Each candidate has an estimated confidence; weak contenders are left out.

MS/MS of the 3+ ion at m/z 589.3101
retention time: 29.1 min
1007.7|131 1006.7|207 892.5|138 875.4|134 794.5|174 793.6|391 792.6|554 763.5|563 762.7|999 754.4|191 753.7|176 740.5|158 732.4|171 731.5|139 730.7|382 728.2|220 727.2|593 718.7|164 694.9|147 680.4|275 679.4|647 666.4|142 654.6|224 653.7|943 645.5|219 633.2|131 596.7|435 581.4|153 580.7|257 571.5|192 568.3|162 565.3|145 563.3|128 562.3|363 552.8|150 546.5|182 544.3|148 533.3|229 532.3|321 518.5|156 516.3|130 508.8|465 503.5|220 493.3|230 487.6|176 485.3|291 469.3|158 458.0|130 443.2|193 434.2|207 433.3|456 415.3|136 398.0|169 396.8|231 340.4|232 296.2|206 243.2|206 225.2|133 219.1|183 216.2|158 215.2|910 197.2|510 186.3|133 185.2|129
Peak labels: 433.3: y4 | 532.3: y5 | 679.4: y6 | 340.4: y6++ | 792.6: y7 | 396.8: y7++ | 1006.7: y9 | 596.7: y11++ | 653.7: y12++ | 727.2: y13++ | 762.7: y14++ | 508.8: y14+++ | 243.2: b2 | 875.4: b8 | 544.3: b10++ | 415.3: y4-H2O | 225.2: b2-H2O | 296.2: b3-H2O | 443.2: b4-H2O | 215.2: a2 | 680.4: y6 isotope | 1007.7: y9 isotope
Candidate sequences:
- EIAM[+15.9949]NGQDVLFVGTKK, probability 99%
Mods: oxidation on M4 | Formula: C77H128N20O25S | Calculated monoisotopic mass: 1764.9080 Da | Error: +0.3 ppm | Cleavages seen: 10 of 15 | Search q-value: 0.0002 | Measured neutral mass: 1764.908 Da | Residues whose order the peaks leave open: E1-I2, G6-Q7, G13-K16

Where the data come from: Cell pellets lysed in SDS/DTT buffer at 60 °C, TCA/acetone precipitation, filter-aided sample preparation with Trypsin/LysC digestion; 2D-LC-MS/MS, label-free, on an Orbitrap instrument. Recorded for this sample: organism: Ruminiclostridium cellulolyticum + Desulfovibrio vulgaris + Methanospirillum hungatei + Methanosaeta concilii; strain: H10 + Hildenborough + JF-1 + GP6; material: cells (quad-culture cell pellet); medium: modified VM medium with 10 g/L cellulose. Cleavage enzyme: trypsin. How were the spectra acquired? On LTQ Orbitrap Elite, using HCD. Fragment m/z values are accurate only to about 0.5.